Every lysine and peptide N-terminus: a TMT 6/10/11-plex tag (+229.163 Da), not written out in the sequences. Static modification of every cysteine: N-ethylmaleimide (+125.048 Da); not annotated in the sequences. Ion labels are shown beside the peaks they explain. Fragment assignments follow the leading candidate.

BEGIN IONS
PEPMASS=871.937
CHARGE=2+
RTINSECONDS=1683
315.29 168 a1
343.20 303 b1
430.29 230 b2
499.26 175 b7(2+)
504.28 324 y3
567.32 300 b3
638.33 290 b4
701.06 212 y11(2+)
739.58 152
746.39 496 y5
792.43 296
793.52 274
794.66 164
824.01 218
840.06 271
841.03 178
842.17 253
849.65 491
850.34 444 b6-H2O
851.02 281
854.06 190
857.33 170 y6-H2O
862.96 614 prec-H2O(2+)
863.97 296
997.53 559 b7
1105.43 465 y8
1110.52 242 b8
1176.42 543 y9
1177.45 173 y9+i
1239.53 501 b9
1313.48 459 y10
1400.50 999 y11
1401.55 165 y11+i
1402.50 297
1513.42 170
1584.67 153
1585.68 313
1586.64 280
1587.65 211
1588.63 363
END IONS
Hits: {"ISHATEELETCR": "confident"}
Mods: only the fixed ones; Elemental formula: C70[13C]4H120N19[15N]O26S; Theoretical neutral mass: 1741.8508 Da; Matched intensity: 62%; Backbone bonds with an ion: 7 of 11; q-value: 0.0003; Protein match: Melanoma inhibitory activity protein 2 (Mia2, Q91ZV0); Order not shown by the fragments: T5-E7, T10-R12

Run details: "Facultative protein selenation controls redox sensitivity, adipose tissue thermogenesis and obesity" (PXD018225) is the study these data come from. Derived from Mus musculus. Peptides were produced with trypsin as the protease. The spectra come from LTQ Orbitrap Velos, and fragmentation was by CID. Low-resolution MS/MS; allow 0.5 m/z on fragment masses.